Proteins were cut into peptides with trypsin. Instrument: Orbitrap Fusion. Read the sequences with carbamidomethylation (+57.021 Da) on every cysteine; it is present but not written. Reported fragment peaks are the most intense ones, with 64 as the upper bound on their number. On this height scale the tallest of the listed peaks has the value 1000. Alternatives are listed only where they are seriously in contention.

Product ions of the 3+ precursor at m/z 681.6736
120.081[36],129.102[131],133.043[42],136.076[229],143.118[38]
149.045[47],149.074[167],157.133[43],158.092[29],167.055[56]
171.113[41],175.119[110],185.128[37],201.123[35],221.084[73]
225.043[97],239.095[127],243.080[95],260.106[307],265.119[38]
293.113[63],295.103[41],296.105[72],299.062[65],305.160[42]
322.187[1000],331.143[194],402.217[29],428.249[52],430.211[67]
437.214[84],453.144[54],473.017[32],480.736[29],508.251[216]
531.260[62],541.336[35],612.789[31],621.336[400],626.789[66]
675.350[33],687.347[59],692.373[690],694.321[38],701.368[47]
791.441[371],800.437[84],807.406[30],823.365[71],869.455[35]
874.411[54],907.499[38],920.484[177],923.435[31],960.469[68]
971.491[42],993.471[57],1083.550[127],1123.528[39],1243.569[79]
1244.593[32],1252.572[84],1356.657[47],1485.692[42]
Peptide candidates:
1. MQAVKEICYEVALADFR (confident)
Mods: only the fixed ones
Calculated monoisotopic mass: 2041.9965 Da
Precursor error: +1.2 ppm
Explained intensity: 79%
Bond coverage: 15 of 16
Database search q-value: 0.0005
Taxon: Homo sapiens
Measured neutral mass: 2041.999 Da
Order not fixed by the main ion series: M1-Q2
Fragment assignments:
120.081[36] [F immonium],129.102[131] [?],133.043[42] [C(cam) immonium],136.076[229] [Y immonium],143.118[38] [AV-28 internal]
149.045[47] [?],149.074[167] [?],157.133[43] [AL-28 internal],158.092[29] [y1-17],167.055[56] [?]
171.113[41] [AV internal],175.119[110] [y1],185.128[37] [AL internal],201.123[35] [?],221.084[73] [?]
225.043[97] [?],239.095[127] [?],243.080[95] [b2-17],260.106[307] [b2],265.119[38] [YE-28 internal]
293.113[63] [YE internal],295.103[41] [?],296.105[72] [?],299.062[65] [?],305.160[42] [y2-17]
322.187[1000] [y2],331.143[194] [b3],402.217[29] [a4],428.249[52] [AVKE internal],430.211[67] [b4]
437.214[84] [y3],453.144[54] [CYE internal],473.017[32] [?],480.736[29] [b8(2+)],508.251[216] [y4]
531.260[62] [KEIC internal],541.336[35] [?],612.789[31] [?],621.336[400] [y5],626.789[66] [b10(2+)]
675.350[33] [y6-17],687.347[59] [b6],692.373[690] [y6],694.321[38] [?],701.368[47] [?]
791.441[371] [y7],800.437[84] [b7],807.406[30] [y13(2+)],823.365[71] [?],869.455[35] [?]
874.411[54] [?],907.499[38] [?],920.484[177] [y8],923.435[31] [?],960.469[68] [b8]
971.491[42] [?],993.471[57] [?],1083.550[127] [y9],1123.528[39] [b9],1243.569[79] [y10]
1244.593[32] [?],1252.572[84] [b10],1356.657[47] [y11],1485.692[42] [y12]